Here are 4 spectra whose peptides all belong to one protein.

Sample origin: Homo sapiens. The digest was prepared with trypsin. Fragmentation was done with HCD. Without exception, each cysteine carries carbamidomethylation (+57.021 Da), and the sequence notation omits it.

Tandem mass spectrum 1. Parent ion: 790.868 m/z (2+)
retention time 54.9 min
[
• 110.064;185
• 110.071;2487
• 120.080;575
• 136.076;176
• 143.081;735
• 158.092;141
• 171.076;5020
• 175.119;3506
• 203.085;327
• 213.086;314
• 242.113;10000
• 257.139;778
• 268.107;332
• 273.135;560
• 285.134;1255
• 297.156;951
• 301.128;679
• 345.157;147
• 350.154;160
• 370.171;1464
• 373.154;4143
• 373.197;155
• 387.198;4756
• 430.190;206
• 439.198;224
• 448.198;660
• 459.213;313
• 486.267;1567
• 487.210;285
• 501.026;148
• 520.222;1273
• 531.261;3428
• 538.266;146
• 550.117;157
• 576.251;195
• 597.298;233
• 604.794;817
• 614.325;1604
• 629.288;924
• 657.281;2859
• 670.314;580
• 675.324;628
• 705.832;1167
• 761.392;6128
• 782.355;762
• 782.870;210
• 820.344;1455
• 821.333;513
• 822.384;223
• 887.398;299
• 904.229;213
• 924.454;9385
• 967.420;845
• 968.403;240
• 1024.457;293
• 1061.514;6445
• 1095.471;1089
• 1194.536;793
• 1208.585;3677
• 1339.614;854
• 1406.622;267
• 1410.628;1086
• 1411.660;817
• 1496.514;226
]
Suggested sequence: [+42.0106]-QAMFHYFQVPDR [secure]
Fragment assignments: imm H (110.07) | imm F (120.08) | imm Y (136.08) | a1 (143.08) | y1-NH3 (158.09) | b1 (171.08) | y1 (175.12) | int. AM (203.09) | int. PD (213.09) | b2 (242.11) | int. FH-CO (257.14) | int. HY-CO (273.14) | int. FH (285.13) | int. HY (301.13) | a3 (345.16) | int. AMF (350.15) | y3-NH3 (370.17) | b3 (373.15) | y3 (387.20) | int. YFQ (439.20) | int. FHY (448.20) | y4 (486.27) | int. AMFH (487.21) | b4 (520.22) | y8++ (531.26) | int. YFQV (538.27) | y5-NH3 (597.30) | y9++ (604.79) | y5 (614.33) | a5 (629.29) | b5 (657.28) | y10++ (670.31) | y11++ (705.83) | y6 (761.39) | precursor-NH3++ (782.36) | b6 (820.34) | y7 (924.45) | b7 (967.42) | y8 (1061.51) | b8 (1095.47) | b9 (1194.54) | y9 (1208.59) | y10 (1339.61) | b11 (1406.62)

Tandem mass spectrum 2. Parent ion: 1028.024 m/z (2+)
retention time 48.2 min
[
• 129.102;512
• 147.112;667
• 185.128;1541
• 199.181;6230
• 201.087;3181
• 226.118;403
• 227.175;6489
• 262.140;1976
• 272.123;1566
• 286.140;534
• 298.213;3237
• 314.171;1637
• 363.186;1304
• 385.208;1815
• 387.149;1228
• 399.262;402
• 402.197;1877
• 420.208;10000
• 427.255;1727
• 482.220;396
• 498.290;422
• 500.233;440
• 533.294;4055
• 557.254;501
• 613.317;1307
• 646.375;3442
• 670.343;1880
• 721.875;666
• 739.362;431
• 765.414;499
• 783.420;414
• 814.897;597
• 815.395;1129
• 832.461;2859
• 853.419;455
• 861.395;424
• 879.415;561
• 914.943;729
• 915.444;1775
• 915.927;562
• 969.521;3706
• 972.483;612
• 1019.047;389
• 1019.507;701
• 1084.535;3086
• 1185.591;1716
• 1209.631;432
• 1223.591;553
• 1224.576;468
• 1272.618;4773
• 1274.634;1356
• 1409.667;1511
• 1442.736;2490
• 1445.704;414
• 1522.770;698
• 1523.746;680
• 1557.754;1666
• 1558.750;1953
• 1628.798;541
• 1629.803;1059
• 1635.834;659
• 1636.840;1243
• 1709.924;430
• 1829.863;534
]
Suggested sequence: ILAEADGLSTN[+0.9840]HWLIGTDK [secure]
Fragment assignments: y1-H2O (129.10) | y1 (147.11) | int. LA (185.13) | a2 (199.18) | int. AE (201.09) | b2 (227.18) | y2 (262.14) | int. AEA (272.12) | int. DGL (286.14) | b3 (298.21) | int. LAE (314.17) | y3 (363.19) | int. LAEA (385.21) | int. AEAD (387.15) | a4 (399.26) | y4-H2O (402.20) | y4 (420.21) | b4 (427.26) | b5 (498.29) | y5 (533.29) | b6 (613.32) | y6 (646.38) | b7 (670.34) | y13++ (721.88) | b8-H2O (765.41) | b8 (783.42) | y15++ (814.90) | y15++ 13C (815.40) | y7 (832.46) | y16++ (879.42) | y17++ (914.94) | y8 (969.52) | precursor-NH3++ (1019.51) | y9 (1084.54) | y10 (1185.59) | b12 (1223.59) | y11 (1272.62) | b13 (1409.67) | y13 (1442.74) | b14 (1522.77) | y14 (1557.75) | y14 13C (1558.75) | y15 (1628.80) | y15 13C (1629.80) | b15 (1635.83) | b15 13C (1636.84)

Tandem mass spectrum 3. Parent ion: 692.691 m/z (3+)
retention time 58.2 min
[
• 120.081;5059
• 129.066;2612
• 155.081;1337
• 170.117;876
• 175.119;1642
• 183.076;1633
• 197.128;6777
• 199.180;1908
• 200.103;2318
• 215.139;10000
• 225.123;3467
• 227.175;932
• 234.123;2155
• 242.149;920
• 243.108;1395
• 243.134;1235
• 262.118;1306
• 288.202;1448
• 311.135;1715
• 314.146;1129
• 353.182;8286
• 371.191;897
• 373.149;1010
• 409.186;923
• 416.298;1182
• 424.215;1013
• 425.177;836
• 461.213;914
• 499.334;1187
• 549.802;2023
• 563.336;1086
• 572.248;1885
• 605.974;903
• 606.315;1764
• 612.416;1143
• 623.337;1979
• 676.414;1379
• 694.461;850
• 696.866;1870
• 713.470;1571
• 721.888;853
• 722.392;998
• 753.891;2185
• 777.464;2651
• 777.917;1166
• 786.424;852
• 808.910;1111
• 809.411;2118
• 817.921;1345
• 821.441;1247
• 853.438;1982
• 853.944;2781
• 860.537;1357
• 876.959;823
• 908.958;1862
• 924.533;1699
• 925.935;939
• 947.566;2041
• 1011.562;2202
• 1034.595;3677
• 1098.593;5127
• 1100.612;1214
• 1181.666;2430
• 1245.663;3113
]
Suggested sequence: EIQAQNFFSSFTLM[+15.9949]KLR [secure]
Fragment assignments: imm F (120.08) | y1 (175.12) | int. QA (200.10) | a2 (215.14) | b2-H2O (225.12) | int. NF-CO (234.12) | int. IQ (242.15) | int. QN (243.11) | b2 (243.13) | int. NF (262.12) | y2 (288.20) | int. AQN (314.15) | b3-H2O (353.18) | b3 (371.19) | int. NFF (409.19) | y3 (416.30) | b4-H2O (424.22) | int. AQNF (461.21) | y4-CH4SO (499.33) | y9++ (549.80) | y4 (563.34) | y5-CH4SO (612.42) | y10++ (623.34) | y5 (676.41) | y11++ (696.87) | y6-CH4SO (713.47) | y12-CH4SO++ (721.89) | y12-CH4SO++ 13C (722.39) | y12++ (753.89) | y6 (777.46) | y13-H2O++ (808.91) | y13-NH3++ (809.41) | y13++ (817.92) | y14-CH4SO++ (821.44) | y14++ (853.44) | y14++ 13C (853.94) | y7-CH4SO (860.54) | y15-NH3++ (908.96) | y7 (924.53) | y8-CH4SO (947.57) | y8 (1011.56) | y9-CH4SO (1034.60) | y9 (1098.59) | y10-CH4SO (1181.67) | y10 (1245.66)

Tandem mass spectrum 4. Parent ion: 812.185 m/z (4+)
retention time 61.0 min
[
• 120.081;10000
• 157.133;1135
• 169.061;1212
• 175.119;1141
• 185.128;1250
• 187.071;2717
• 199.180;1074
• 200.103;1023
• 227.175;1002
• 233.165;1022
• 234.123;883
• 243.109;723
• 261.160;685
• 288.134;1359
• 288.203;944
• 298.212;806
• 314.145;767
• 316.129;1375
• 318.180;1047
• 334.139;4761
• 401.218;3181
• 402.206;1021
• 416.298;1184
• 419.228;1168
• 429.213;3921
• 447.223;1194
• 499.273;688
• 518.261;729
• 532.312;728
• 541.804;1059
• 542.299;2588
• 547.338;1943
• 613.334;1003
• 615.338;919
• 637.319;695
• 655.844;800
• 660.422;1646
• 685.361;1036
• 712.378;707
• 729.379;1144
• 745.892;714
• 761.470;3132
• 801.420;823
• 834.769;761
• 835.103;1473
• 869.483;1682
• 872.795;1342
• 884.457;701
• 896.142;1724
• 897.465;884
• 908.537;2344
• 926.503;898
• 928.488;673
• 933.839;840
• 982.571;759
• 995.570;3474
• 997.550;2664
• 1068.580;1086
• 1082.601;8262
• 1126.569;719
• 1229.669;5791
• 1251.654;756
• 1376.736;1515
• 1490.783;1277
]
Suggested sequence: EGFLLALTQGREIQAQNFFSSFTLMKLR [secure]
Fragment assignments: imm F (120.08) | int. LA-CO (157.13) | b2-H2O (169.06) | y1 (175.12) | int. LA (185.13) | b2 (187.07) | int. LL-CO (199.18) | int. QA (200.10) | int. LL (227.18) | int. FL-CO (233.17) | int. QN (243.11) | int. FL (261.16) | y2 (288.20) | int. LLA (298.21) | int. AQN (314.15) | b3-H2O (316.13) | int. GFL (318.18) | b3 (334.14) | y3 (416.30) | a4 (419.23) | b4-H2O (429.21) | b4 (447.22) | y9++ (541.80) | b5-H2O (542.30) | y4 (547.34) | b6-H2O (613.33) | y10++ (615.34) | y5 (660.42) | y12++ (745.89) | y6 (761.47) | y21+++ (834.77) | y21+++ 13C (835.10) | y23+++ (896.14) | y7 (908.54) | y24+++ (933.84) | y8 (995.57) | y9 (1082.60) | y10 (1229.67) | y21++ (1251.65) | y11 (1376.74) | y12 (1490.78)

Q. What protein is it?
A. N-acetyl-D-glucosamine kinase (NAGK, Q9UJ70).

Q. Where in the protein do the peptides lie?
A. ILAEADGLSTNHWLIGTDK (26-44), QAMFHYFQVPDR (186-197), EGFLLALTQGREIQAQNFFSSFTLMKLR (281-308), EIQAQNFFSSFTLMKLR (292-308).

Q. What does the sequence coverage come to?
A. Covered: 59 of 344 residues = 17%.